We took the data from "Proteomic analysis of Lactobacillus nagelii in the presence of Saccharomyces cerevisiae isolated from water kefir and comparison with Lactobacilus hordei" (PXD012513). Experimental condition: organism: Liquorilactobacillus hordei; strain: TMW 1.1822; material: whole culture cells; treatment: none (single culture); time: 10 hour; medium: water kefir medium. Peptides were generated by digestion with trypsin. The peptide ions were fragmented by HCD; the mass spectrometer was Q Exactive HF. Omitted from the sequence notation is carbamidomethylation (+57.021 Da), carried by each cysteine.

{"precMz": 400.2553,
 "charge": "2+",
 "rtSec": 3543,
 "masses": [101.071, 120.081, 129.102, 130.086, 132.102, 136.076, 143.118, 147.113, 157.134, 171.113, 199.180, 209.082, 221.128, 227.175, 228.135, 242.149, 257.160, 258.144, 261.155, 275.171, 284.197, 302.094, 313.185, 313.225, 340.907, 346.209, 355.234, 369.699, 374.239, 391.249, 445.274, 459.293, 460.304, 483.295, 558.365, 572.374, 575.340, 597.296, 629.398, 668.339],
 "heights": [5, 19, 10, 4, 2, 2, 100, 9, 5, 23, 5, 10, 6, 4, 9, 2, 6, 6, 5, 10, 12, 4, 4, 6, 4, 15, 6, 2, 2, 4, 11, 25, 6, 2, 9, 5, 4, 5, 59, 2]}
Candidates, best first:
#1 GLGILAQK (confidence 99%)
Calculated monoisotopic mass: 798.4963 Da | Intensity explained: 75% | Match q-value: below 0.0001 | Neutral mass: 798.496 Da
Peaks accounted for: 101.071 is immonium Q; 129.102 is y1-H2O; 130.086 is y1-NH3; 143.118 is a2; 147.113 is y1; 171.113 is b2; 199.180 is internal IL-CO; 227.175 is internal IL; 228.135 is b3; 257.160 is y2-H2O; 258.144 is y2-NH3; 275.171 is y2; 284.197 is internal LGI; 313.185 is internal LAQ; 346.209 is y3; 355.234 is internal GILA; 391.249 is precursor-H2O²⁺; 459.293 is y4; 572.374 is y5; 629.398 is y6